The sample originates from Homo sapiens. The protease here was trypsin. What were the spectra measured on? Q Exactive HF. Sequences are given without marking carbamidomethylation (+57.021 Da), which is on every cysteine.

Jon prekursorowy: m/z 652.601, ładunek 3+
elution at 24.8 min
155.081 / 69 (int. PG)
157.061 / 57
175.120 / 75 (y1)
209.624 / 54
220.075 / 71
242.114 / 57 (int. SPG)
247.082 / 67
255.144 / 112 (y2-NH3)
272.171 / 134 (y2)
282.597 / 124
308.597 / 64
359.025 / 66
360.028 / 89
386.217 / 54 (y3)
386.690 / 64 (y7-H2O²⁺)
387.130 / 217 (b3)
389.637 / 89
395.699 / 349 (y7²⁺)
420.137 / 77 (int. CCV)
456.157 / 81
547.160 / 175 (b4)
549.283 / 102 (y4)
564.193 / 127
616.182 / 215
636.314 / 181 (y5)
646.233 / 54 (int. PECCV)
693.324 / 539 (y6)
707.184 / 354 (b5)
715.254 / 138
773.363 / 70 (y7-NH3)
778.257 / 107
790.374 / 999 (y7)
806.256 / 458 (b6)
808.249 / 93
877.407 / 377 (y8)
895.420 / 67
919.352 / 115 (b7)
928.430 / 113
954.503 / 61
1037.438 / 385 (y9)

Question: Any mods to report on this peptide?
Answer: The answer is no.

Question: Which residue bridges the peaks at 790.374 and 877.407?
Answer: The peaks are 87.033 apart, matching serine (S) with residue mass 87.032.

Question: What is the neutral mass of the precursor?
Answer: (m/z − 1.00728) × 3 = 1954.781 Da.

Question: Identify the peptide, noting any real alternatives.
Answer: CPECCVICSPGSYNPR [0.99]

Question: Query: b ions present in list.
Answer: b3, b4, b5, b6 and b7.

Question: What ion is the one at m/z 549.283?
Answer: The annotation at m/z 549.283 is y4, which stands for the last 4 residues (YNPR), charge 1+.

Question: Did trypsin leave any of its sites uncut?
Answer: Missed sites: 0.